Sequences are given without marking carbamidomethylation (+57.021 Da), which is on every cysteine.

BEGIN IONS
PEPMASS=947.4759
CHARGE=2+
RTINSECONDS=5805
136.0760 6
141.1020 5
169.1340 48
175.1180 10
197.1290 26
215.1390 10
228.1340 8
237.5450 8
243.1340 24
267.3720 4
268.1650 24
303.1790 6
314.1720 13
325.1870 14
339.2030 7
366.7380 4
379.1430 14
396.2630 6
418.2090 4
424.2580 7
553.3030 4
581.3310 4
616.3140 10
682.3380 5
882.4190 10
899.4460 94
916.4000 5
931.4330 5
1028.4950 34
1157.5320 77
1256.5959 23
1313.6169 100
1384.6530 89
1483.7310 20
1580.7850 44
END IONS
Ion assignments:
169.1340,internal PV-CO
175.1180,y1
197.1290,internal PV
215.1390,a2
228.1340,internal VAG
243.1340,b2
268.1650,internal APV
303.1790,y2
314.1720,b3
325.1870,internal PVAG
339.2030,internal APVA
424.2580,internal PVAGV
581.3310,b6
616.3140,y5
882.4190,y7-NH3
899.4460,y7
1028.4950,y8
1157.5320,y9
1256.5959,y10
1313.6169,y11
1384.6530,y12
1483.7310,y13
1580.7850,y14
Peptide call: LEAPVAGVEEPWGQQQR
Assignment confidence: 99%
Molecular formula: C83H128N24O27; Explained intensity: 91%; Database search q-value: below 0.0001; Stretches of unproven order: L1-E2, P11-W12, G13-Q15

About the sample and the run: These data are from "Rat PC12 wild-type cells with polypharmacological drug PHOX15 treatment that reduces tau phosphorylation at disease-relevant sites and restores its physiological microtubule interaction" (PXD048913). The sample was sourced from Rattus norvegicus. Proteolysis: trypsin. Instrument = Q Exactive.